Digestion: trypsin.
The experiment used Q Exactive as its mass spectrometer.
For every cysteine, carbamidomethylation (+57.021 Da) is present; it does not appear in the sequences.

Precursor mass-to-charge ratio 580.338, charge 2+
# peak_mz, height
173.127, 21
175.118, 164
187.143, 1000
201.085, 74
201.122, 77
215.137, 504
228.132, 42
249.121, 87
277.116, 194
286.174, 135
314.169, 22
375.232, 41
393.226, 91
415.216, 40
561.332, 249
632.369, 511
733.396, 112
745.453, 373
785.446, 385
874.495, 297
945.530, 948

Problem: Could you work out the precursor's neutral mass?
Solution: A neutral mass of 1158.661 Da follows from (m/z − 1.00728) × 2.

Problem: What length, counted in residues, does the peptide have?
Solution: Residues: 11.

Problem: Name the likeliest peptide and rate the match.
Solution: TLAELASVVTR
Est. probability: 99%

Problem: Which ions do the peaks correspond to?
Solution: 173.127 -> internal-VT-CO, 175.118 -> y1, 187.143 -> a2, 201.085 -> internal-AE, 201.122 -> internal-VT, 215.137 -> b2, 286.174 -> b3, 314.169 -> internal-LAE, 375.232 -> y3, 415.216 -> b4, 561.332 -> y5, 632.369 -> y6, 745.453 -> y7, 874.495 -> y8, 945.530 -> y9

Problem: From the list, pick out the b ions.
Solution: b2, b3 and b4.

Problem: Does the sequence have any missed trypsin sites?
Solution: Count: 0.